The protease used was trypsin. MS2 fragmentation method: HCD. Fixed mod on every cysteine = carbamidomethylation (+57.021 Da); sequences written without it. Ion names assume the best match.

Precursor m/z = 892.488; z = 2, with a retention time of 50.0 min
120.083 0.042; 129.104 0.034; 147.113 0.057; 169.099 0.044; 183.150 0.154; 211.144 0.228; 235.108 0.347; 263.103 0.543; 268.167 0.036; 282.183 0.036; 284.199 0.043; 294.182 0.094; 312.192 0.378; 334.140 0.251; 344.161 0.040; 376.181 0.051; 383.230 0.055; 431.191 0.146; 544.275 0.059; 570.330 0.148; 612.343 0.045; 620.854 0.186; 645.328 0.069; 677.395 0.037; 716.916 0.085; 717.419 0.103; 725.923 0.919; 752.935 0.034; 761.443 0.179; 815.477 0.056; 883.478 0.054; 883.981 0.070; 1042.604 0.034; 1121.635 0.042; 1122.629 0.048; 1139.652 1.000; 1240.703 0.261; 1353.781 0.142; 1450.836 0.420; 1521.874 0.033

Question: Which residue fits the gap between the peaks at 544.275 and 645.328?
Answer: Peak-to-peak difference 101.053; matches threonine (T), residue mass 101.048.

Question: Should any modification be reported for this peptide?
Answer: No.

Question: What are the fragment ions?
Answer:
1139.65: y10+
725.92: y13++
263.10: b2+
1450.84: y13+
312.19: int(PLT)
235.11: a2+
1240.70: y11+
334.14: b3+
211.14: int(PL)
620.85: y11++
761.44: y14++
183.15: int(PL-CO)
570.33: y10++
431.19: b4+
1353.78: y12+
717.42: y13-H2O++ isotope
294.18: int(PLT-H2O)
716.92: y13-H2O++
883.98: prec-NH3++
645.33: b6+
544.28: b5+
147.11: y1+
815.48: y7+
383.23: int(APLT)
883.48: prec-H2O++
376.18: y3+
1122.63: y10-NH3+
612.34: y11-NH3++
169.10: int(AP)
120.08: immonium F
1121.64: y10-H2O+
677.40: y12++
282.18: int(APL)
1042.60: y9+
1521.87: y14+

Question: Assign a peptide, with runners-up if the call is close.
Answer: DFAPLTPNIVRALNDK [high, 99%]

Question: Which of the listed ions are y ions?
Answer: y1, y3, y7, y9, y10, y11, y12, y13 and y14.

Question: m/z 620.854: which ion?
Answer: m/z 620.854 = y11++; the last 11 residues (TPNIVRALNDK), charge 2+.

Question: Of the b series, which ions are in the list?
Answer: b2, b3, b4, b5 and b6.